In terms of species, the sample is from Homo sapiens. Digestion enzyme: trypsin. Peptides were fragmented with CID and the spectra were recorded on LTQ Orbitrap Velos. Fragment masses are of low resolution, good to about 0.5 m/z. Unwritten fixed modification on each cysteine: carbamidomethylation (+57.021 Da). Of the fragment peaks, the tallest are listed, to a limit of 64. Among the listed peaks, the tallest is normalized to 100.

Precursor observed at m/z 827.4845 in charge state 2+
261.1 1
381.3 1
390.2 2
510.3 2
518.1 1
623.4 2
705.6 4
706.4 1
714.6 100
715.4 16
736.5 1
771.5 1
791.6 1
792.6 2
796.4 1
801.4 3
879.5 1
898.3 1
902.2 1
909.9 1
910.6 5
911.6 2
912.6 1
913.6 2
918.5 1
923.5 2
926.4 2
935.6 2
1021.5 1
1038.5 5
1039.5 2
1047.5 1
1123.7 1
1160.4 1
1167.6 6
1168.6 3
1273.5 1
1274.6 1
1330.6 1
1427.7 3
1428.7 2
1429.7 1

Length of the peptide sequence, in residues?
Length: 14 residues.

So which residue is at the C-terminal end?
Lysine, K.

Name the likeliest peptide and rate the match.
LLPYEQSSLLELIK(+8)
Certainty: near certain

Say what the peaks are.
714.6: y12 2+ | 1167.6: y10 | 1038.5: y9 | 910.6: y8 | 1427.7: y12 | 1168.6: y10 isotope | 911.6: y8 isotope | 1428.7: y12 isotope | 1039.5: y9 isotope

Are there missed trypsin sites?
None.

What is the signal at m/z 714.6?
The peak at m/z 714.6 is assigned to y12 2+, which represents the last 12 residues (PYEQSSLLELIK), charge 2+.